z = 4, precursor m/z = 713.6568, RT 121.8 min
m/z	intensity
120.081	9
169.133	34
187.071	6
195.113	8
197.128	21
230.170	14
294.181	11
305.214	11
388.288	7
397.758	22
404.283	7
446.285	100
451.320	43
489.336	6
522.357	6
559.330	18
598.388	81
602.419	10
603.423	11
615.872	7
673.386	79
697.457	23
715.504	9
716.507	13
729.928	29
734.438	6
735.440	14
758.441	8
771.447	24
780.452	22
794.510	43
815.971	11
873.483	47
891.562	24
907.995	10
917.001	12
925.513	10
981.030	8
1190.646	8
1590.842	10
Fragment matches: {"imm. F": 120.08, "int PV-CO": 169.13, "int AD": 187.07, "int PP": 195.11, "int PV": 197.13, "int PPV": 294.18, "cleaved tag": 305.21, "y_4 2+": 397.76, "b_1": 404.28, "y_5 2+": 446.29, "y_1": 451.32, "b_7 2+": 559.33, "y_2": 598.39, "b_8 2+": 615.87, "b_9 2+": 673.39, "y_3": 697.46, "b_10 2+": 729.93, "b_11-H2O 2+": 771.45, "b_11 2+": 780.45, "y_4": 794.51, "b_12 2+": 815.97, "b_13 2+": 873.48, "y_5": 891.56, "b_14-H2O 2+": 908.00, "b_14 2+": 917.00, "b_15 2+": 981.03}
Best hit: [TMTpro]-VSLERLDLDLTADSQPPVFK[TMTpro]
Match confidence: 99%
Competing matches: n/a
Elemental formula: C116[13C]14H213N27[15N]4O39 | Precursor mass error: -0.2 ppm | Matched intensity: 84% | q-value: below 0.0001 | From protein: Transcription intermediary factor 1-beta (TRIM28, Q13263) | Protein positions: 488-507 | Species: Homo sapiens | Neutral mass: 2850.598 Da

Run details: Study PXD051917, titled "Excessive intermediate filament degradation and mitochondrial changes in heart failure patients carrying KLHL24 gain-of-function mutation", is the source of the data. This sample is of Homo sapiens origin. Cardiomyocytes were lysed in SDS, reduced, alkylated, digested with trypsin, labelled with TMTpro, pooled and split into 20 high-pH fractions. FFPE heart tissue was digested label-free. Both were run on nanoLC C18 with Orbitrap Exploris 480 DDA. Protein cleavage by trypsin. Mass spectrometer: Orbitrap Exploris 480. Fragmentation method: HCD.